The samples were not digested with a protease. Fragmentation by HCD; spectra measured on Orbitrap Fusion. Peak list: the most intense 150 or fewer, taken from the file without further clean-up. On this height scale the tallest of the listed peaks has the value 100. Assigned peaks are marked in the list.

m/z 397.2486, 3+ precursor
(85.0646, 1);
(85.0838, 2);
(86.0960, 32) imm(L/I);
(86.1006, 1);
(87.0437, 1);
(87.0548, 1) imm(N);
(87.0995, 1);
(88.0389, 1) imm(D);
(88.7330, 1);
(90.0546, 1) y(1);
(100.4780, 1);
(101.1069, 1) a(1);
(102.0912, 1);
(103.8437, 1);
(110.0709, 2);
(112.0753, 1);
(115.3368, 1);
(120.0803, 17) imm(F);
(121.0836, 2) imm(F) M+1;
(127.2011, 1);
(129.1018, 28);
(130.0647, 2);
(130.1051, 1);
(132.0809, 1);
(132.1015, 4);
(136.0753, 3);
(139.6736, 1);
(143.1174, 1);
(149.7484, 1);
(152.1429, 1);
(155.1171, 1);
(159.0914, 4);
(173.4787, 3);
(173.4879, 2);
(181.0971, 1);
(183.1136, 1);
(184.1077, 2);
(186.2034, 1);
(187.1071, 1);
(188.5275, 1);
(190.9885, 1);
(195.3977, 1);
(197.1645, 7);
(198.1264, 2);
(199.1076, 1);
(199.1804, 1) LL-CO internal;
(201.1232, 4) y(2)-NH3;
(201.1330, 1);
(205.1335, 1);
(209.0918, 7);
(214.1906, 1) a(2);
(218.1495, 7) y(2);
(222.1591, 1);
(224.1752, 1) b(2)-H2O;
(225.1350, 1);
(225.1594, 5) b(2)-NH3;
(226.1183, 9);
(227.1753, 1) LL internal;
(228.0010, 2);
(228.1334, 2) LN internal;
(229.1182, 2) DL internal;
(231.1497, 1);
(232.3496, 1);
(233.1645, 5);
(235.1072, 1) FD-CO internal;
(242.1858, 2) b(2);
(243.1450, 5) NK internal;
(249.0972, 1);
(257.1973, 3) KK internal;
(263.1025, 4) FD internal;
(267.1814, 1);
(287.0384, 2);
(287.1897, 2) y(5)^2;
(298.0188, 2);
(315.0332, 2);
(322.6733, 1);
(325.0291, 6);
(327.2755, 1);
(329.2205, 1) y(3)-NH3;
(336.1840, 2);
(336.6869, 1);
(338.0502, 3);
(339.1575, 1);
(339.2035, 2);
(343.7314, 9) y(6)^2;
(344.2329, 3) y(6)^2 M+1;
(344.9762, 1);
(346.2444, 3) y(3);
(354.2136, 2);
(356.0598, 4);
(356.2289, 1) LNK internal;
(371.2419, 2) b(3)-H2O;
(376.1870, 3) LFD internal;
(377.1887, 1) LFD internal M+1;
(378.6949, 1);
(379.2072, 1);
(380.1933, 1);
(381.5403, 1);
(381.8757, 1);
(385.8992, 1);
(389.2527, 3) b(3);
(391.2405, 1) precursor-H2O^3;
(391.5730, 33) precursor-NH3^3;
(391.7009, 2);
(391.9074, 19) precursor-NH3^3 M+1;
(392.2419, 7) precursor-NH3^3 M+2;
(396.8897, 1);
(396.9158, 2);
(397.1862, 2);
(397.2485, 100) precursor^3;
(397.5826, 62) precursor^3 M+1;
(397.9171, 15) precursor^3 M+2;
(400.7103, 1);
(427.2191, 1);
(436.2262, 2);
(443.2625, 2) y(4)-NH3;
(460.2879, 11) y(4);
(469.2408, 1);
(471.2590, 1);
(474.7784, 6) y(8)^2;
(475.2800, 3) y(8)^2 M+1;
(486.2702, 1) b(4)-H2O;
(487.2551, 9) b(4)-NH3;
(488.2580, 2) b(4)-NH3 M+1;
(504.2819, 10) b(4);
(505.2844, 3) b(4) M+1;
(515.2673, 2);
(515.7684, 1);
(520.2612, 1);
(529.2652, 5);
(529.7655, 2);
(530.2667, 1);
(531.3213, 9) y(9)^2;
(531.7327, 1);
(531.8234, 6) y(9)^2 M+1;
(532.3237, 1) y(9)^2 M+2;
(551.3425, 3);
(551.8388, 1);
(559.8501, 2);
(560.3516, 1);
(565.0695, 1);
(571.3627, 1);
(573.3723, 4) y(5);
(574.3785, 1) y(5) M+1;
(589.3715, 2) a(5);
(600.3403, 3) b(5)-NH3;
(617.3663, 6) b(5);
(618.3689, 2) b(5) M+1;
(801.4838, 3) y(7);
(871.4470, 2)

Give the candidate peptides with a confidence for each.
KLFDLLNKKA (prob. 0.99)

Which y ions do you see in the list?
y1, y2, y3, y4, y5, y6, y7, y8 and y9.

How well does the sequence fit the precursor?
theoretical_mz=397.2483; error=+0.8 ppm.

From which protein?
Kinesin-like protein KIF2C (KIF2C, Q99661), residues 408 to 417.